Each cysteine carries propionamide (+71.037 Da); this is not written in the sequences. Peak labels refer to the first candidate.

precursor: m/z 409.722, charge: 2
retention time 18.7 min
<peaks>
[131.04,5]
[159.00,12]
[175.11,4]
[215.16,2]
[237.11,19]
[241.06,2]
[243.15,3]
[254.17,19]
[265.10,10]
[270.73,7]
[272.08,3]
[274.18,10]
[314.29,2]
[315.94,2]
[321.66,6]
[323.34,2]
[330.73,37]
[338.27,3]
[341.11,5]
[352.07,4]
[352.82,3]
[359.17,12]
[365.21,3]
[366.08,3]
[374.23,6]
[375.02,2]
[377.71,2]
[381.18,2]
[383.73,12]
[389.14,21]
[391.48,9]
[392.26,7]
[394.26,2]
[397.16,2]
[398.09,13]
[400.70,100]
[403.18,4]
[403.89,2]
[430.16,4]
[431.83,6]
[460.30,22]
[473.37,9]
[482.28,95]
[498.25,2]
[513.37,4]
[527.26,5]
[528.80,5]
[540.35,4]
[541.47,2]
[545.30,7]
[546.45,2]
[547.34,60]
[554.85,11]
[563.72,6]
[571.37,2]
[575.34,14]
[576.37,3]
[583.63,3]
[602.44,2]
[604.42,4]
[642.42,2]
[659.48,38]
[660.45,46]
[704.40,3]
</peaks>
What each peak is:
175.11	y1
274.18	y2
389.14	y3
460.30	y4
547.34	y5
660.45	y6
330.73	y6^2
374.23	y7^2
159.00	b2
272.08	b3
359.17	b4
430.16	b5
545.30	b6
642.42	y6-18
254.17	b3-18
341.11	b4-18
527.26	b6-18
131.04	a2
400.70	precursor-18^2
546.45	b6 isotope
Top hit: ASLSADVR (99%)
Theoretical neutral mass: 817.4294 Da
Intensity explained: 53%
Backbone bonds with an ion: 7 of 7
Precursor neutral mass: 817.429 Da
Order taken from the database: none

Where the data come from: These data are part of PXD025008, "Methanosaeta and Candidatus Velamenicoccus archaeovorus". Sample conditions: run type: fraction series; organism: Methanosaeta and Candidatus Velamenicoccus archaeovorus (enrichment culture); material: cells; medium: methanogenic medium with limonene as carbon source; extract: 10 000 S pellet (10kS cells); fraction: gel slice 04. Digestion of the proteins employed trypsin. Note that the data were acquired on LTQ Orbitrap Velos with CID fragmentation. Low-resolution MS/MS; allow 0.5 m/z on fragment masses.